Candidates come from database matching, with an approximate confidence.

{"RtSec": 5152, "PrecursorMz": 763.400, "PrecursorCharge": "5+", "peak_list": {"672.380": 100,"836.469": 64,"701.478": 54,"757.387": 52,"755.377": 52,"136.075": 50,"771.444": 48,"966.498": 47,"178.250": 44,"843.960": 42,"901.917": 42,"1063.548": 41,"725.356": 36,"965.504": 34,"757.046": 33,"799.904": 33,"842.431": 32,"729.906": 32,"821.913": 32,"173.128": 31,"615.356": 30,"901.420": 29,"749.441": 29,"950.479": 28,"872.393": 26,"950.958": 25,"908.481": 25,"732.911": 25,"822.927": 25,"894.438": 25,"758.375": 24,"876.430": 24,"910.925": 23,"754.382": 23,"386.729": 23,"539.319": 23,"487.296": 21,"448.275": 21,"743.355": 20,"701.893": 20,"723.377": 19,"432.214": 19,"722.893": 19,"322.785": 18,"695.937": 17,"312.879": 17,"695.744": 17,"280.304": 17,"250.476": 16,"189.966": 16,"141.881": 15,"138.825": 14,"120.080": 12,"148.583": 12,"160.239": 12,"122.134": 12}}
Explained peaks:
  487.30 y4
  615.36 y5 +Q
  672.38 y6 +G
  771.44 y7 +V
  821.91 y15++
  842.43 y23+++
  723.38 y34^5
  729.91 b15++
  843.96 b17++ +LD
  908.48 b18++ +E
  965.50 b19++ +N
  173.13 a2
Proposed sequence: SLSLIAAHSHITGLGLDENLQPRPTSEGM(ox)VGQLQAR
Assignment confidence: probable
Mods: oxidation on M29
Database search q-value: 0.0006
Measured neutral mass: 3811.964 Da
Order not shown by the fragments: S1-L2, S3-G13, L14-G15, L16-D17, L20-Q21, P22-M29, L33-R36

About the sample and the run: Conditions of this sample: organism: Saccharomyces cerevisiae. Proteolysis was carried out with trypsin. The data were collected using HCD fragmentation.